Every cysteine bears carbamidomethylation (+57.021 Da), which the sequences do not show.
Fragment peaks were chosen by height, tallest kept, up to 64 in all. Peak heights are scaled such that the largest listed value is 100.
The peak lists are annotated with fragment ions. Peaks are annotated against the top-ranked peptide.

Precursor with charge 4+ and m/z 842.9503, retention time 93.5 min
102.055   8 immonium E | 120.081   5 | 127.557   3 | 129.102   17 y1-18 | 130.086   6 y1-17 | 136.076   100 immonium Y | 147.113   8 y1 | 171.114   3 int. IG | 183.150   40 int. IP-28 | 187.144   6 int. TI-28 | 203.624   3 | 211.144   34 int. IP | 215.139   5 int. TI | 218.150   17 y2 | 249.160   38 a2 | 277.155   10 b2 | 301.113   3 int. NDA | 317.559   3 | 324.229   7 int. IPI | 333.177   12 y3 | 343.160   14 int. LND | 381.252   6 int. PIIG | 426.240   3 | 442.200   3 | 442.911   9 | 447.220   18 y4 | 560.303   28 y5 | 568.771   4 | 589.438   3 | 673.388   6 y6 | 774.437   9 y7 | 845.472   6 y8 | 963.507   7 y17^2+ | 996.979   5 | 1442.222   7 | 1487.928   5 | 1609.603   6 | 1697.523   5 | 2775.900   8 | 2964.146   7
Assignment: YIPIIGVDATTEAVEAIRDGYLYATILNDAK
Est. probability: 90%
Modified residues: none | Monoisotopic mass: 3367.7551 Da | Matched intensity: 83% | Bonds covered: 10 of 30 | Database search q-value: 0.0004 | Precursor neutral mass: 3367.772 Da

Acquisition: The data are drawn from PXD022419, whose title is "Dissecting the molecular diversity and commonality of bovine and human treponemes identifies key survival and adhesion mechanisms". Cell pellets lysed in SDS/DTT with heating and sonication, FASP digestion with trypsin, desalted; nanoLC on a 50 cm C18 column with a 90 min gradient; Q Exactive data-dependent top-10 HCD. Recorded for this sample: material: cell pellet. Protease for the digest: trypsin. MS instrument: Q Exactive.